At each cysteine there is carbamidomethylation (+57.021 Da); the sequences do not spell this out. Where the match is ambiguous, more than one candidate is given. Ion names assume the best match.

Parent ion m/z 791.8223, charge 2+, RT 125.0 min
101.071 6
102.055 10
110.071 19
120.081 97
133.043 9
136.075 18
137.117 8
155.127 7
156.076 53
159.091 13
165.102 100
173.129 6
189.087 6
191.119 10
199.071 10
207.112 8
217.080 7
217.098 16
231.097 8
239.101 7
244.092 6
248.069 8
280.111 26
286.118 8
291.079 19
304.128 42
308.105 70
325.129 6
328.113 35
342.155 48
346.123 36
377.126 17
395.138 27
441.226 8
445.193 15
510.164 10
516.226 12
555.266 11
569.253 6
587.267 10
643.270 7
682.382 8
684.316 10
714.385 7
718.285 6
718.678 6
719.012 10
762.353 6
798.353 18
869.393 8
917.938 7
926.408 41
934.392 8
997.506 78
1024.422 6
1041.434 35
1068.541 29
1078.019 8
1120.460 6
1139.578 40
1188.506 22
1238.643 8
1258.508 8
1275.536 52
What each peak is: 156.08 y1+ | 342.16 y2+ | 441.23 y3+ | 555.27 y4+ | 798.35 y6+ | 869.39 y7+ | 926.41 y8+ | 1041.43 y9+ | 1188.51 y10+ | 1275.54 y11+ | 718.29 y12++ | 308.11 b2+ | 395.14 b3+ | 1258.51 y11-NH3+ | 377.13 b3-H2O+ | 280.11 a2+ | 244.09 internal NE | 248.07 internal CS | 510.16 internal CSFD | 102.06 immonium E | 110.07 immonium H | 120.08 immonium F | 133.04 immonium C(cam) | 159.09 immonium W
Candidates, best first:
  FCSFDGANENVWH	secure
Mods: only the fixed ones
Error: -0.4 ppm
Backbone bonds with an ion: 11 of 12
Taxon: Homo sapiens
Stretches of unproven order: N8-E9

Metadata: Taxonomy: Homo sapiens. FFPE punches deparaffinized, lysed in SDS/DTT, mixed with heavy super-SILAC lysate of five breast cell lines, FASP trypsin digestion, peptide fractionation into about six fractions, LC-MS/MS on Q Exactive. The method of fragmentation was HCD.